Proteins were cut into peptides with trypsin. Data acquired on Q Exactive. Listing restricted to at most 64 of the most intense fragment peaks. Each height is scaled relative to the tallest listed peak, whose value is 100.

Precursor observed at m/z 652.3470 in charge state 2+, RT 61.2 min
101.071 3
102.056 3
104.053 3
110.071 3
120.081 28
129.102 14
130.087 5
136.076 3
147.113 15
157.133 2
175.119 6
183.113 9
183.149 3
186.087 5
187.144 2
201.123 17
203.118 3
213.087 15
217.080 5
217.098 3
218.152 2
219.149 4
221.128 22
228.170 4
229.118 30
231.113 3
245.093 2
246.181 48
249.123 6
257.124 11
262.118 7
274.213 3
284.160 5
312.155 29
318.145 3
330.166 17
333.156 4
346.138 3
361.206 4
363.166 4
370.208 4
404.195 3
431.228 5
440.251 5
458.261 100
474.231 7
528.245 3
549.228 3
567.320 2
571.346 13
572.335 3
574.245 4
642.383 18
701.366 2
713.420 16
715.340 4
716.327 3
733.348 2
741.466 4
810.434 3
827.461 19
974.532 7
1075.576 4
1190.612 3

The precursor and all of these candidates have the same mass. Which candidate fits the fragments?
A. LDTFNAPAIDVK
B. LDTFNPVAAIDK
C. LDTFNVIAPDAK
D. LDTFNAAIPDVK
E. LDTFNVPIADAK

Which one? D, LDTFNAAIPDVK. Series b and y, matched ions: 11 for A, 8 for B, 9 for C, 14 for D and 9 for E.

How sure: 99%
What each peak is:
y4	458.261
y2	246.181
b2	229.118
b3-H2O	312.155
imm. F	120.081
TF-CO internal	221.128
y8	827.461
y6	642.383
a2	201.123
b3	330.166
y7	713.420
y1	147.113
PD internal	213.087
y1-H2O	129.102
y5	571.346
NAA internal	257.124
FN internal	262.118
y9	974.532
TF internal	249.123
DT internal	217.080
NA internal	186.087
y4-H2O	440.251
y1-NH3	130.087
y3	361.206
NAAI internal	370.208
b7-H2O	715.340
TFN internal	363.166
y10	1075.576
b5-NH3	574.245
y2-H2O	228.170
FNA internal	333.156
b7-NH3	716.327
y11	1190.612
FNAA internal	404.195
y8-NH3	810.434
TF-H2O internal	231.113
b7	733.348